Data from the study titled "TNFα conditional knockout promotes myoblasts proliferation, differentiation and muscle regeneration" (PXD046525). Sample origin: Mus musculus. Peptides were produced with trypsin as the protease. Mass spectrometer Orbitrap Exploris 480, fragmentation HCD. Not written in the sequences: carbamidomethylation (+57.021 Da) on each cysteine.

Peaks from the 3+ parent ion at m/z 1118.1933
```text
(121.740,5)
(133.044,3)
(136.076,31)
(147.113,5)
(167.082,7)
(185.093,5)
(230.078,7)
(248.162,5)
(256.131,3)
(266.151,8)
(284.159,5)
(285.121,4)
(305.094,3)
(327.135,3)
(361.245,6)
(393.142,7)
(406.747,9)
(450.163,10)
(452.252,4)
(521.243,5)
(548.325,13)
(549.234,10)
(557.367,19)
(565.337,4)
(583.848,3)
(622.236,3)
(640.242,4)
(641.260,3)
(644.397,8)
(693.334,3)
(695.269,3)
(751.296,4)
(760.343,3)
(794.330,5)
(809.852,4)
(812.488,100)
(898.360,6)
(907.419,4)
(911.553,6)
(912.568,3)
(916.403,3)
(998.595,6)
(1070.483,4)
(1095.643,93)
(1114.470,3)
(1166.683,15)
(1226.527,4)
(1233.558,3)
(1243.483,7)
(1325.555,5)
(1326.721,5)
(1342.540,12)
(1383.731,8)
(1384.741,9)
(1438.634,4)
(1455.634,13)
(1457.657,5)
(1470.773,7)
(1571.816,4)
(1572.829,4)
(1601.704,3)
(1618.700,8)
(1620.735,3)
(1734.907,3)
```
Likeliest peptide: NDYGVSDFSEEVLYYTSGCAPSVPASPVLTK
Confidence: confident
PTMs: only the fixed ones
Mass error: +2.6 ppm
Intensity explained: 85%
Protein match: Fibronectin type-III domain-containing protein 3A (Fndc3a, Q8BX90)
Neutral mass: 3351.558 Da
Order taken from the database: N1-D2, S6-D7, S9-E11, P24-A25, P27-V28
Peaks accounted for:
  147.113 y1
  248.162 y2
  361.245 y3
  557.367 y5
  644.397 y6
  812.488 y8
  406.747 y8²⁺
  911.553 y9
  998.595 y10
  1095.643 y11
  548.325 y11²⁺
  1166.683 y12
  583.848 y12²⁺
  1326.721 y13
  1383.731 y14
  1470.773 y15
  1571.816 y16
  230.078 b2
  393.142 b3
  450.163 b4
  549.234 b5
  751.296 b7
  898.360 b8
  1243.483 b11
  1342.540 b12
  1455.634 b13
  1618.700 b14
  167.082 int PS-H2O
  185.093 int PS
  256.131 int APS
  266.151 int PSV-H2O
  284.159 int PSV
  305.094 int SGC
  327.135 int YY
  452.252 int PSVPA
  565.337 int PASPVL
  133.044 immonium C(cam)
  136.076 immonium Y
  1384.741 y14 M+1
  1572.829 y16 M+1